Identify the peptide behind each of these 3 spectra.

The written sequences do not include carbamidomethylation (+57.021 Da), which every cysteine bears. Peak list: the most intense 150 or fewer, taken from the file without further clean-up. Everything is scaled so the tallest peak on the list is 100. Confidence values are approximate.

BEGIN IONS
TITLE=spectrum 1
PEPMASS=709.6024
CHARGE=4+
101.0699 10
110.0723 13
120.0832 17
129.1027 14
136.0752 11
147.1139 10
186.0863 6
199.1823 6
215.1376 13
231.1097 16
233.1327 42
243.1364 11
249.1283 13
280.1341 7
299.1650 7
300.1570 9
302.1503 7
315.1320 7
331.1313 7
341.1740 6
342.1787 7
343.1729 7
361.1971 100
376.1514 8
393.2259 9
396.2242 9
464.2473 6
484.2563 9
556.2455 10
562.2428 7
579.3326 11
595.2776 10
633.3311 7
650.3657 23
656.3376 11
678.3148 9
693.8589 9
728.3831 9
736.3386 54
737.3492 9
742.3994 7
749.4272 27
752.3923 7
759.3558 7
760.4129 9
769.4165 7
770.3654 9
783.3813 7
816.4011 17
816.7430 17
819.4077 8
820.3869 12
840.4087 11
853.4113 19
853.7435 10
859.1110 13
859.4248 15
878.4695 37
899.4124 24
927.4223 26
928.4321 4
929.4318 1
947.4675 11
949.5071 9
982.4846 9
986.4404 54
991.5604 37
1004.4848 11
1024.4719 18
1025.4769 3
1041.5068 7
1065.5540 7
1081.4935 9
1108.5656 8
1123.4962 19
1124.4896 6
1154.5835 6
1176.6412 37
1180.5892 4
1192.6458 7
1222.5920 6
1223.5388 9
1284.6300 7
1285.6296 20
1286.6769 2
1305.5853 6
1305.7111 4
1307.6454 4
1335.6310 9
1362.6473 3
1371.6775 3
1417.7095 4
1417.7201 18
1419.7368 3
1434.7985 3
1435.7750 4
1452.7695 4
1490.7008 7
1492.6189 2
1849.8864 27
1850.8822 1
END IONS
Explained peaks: 361.1971 -> y2+, 736.3386 -> y5+, 899.4124 -> y6+, 986.4404 -> y7+, 1123.4962 -> y8+, 562.2428 -> y8++, 1335.6310 -> y10+, 982.4846 -> y15++, 816.4011 -> y20+++, 759.3558 -> b7+, 1371.6775 -> b12+, 1180.5892 -> b20++, 396.2242 -> b4-CH4SO+, 1041.5068 -> b18-H2O++, 233.1327 -> a2+, 342.1787 -> internal-NNL, 376.1514 -> internal-PYD, 101.0699 -> Q immonium, 110.0723 -> H immonium, 136.0752 -> Y immonium, 816.7430 -> y20+++ M+1, 1124.4896 -> y8+ M+1
Peptide candidates:
1. M[Oxidation]LQAANNLLKEEELVHSYPYDWR 99%
Mass error: +3.8 ppm
Backbone bonds with an ion: 11 of 22
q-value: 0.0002
From protein: Isoleucine--tRNA ligase, mitochondrial (IARS2, A0A0B8RZH4)
Protein positions: 374-396
Stretches of unproven order: M1-Q3, A4-N7, L9-E12, L14-V15, P19-Y20, W22-R23

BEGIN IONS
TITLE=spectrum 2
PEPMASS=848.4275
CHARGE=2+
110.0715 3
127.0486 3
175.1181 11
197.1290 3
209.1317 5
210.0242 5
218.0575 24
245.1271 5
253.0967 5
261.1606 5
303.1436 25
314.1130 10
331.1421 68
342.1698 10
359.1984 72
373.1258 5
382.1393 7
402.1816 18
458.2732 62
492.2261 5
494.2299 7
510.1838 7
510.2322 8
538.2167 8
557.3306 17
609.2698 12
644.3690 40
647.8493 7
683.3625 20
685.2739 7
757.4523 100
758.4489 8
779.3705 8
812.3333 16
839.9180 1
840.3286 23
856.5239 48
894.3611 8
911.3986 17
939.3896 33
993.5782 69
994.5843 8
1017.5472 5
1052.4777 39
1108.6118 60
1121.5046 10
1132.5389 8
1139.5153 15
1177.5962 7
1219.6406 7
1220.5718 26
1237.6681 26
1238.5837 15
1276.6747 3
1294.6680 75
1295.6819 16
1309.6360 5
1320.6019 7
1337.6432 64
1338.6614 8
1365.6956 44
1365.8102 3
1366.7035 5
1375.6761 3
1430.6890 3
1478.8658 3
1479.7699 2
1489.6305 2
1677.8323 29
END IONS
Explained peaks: 175.1181 -> y1+, 359.1984 -> y3+, 458.2732 -> y4+, 557.3306 -> y5+, 644.3690 -> y6+, 757.4523 -> y7+, 856.5239 -> y8+, 993.5782 -> y9+, 1108.6118 -> y10+, 1237.6681 -> y11+, 1294.6680 -> y12+, 647.8493 -> y12++, 1365.6956 -> y13+, 683.3625 -> y13++, 218.0575 -> b2+, 331.1421 -> b3+, 402.1816 -> b4+, 840.3286 -> b8+, 939.3896 -> b9+, 1052.4777 -> b10+, 1139.5153 -> b11+, 1238.5837 -> b12+, 1337.6432 -> b13+, 245.1271 -> y2-NH3+, 342.1698 -> y3-NH3+, 1219.6406 -> y11-H2O+, 1276.6747 -> y12-H2O+, 685.2739 -> b7-H2O+, 1121.5046 -> b11-H2O+, 1220.5718 -> b12-H2O+, 303.1436 -> a3+, 812.3333 -> a8+, 911.3986 -> a9+, 839.9180 -> precursor-NH3++, 197.1290 -> internal-VP, 110.0715 -> H immonium, 758.4489 -> y7+ M+1, 994.5843 -> y9+ M+1, 1295.6819 -> y12+ M+1, 1366.7035 -> y13+ M+1
Peptide candidates:
1. CGLAGEDHVLSVVPSR 99%
Mass error: -0.3 ppm
Backbone bonds with an ion: 13 of 15
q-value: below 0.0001
Stretches of unproven order: C1-G2, P14-S15

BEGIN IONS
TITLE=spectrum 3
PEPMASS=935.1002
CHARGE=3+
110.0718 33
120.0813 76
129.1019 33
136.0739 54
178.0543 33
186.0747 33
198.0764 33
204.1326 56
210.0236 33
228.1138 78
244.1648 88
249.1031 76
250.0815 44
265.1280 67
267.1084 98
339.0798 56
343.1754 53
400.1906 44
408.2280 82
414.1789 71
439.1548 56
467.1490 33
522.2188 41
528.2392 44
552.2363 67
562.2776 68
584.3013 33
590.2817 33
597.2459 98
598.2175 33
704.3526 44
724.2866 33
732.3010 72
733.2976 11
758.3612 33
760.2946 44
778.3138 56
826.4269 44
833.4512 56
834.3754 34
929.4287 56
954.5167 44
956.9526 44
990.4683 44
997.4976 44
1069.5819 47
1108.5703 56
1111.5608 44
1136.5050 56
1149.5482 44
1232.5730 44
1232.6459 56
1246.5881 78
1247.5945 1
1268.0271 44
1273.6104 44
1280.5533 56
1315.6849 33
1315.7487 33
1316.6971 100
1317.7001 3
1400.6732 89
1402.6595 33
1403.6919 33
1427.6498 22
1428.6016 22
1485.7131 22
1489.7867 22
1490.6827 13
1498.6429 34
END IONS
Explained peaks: 244.1648 -> y2+, 833.4512 -> y7+, 1069.5819 -> y9+, 1232.6459 -> y10+, 956.9526 -> y15++, 267.1084 -> b2+, 414.1789 -> b3+, 778.3138 -> b6+, 1280.5533 -> b10+, 129.1019 -> y1-H2O+, 408.2280 -> y7-H2O++, 249.1031 -> b2-H2O+, 597.2459 -> b5-H2O+, 598.2175 -> b5-NH3+, 760.2946 -> b6-H2O+, 552.2363 -> b9-NH3++, 929.4287 -> precursor-NH3+++, 110.0718 -> H immonium, 120.0813 -> F immonium, 136.0739 -> Y immonium
Peptide candidates:
1. EHFSNYLTQCQYYHVAEFELPK 90%
Mass error: +1.4 ppm
Backbone bonds with an ion: 9 of 21
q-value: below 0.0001
From protein: Immunoglobulin binding protein 1 (IGBP1, A0A4X1VXZ5)
Protein positions: 108-129
Stretches of unproven order: E1-H2, S4-Y6, T8-C10, Q11-Y12, H14-V15, A16-L20, P21-K22

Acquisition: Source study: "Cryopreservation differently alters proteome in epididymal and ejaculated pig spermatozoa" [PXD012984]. In terms of species, the sample is from Sus scrofa domesticus. Sperm pellets extracted in urea/thiourea/CHAPS buffer, cleaned by 1D SDS-PAGE, in-gel trypsin digestion; nanoLC C18 180 min gradient on TripleTOF 5600, data-dependent acquisition for the spectral library and SWATH for quantification. Recorded for this sample: material: spermatozoa. Digestion protease: trypsin. Acquisition was done on TripleTOF 5600.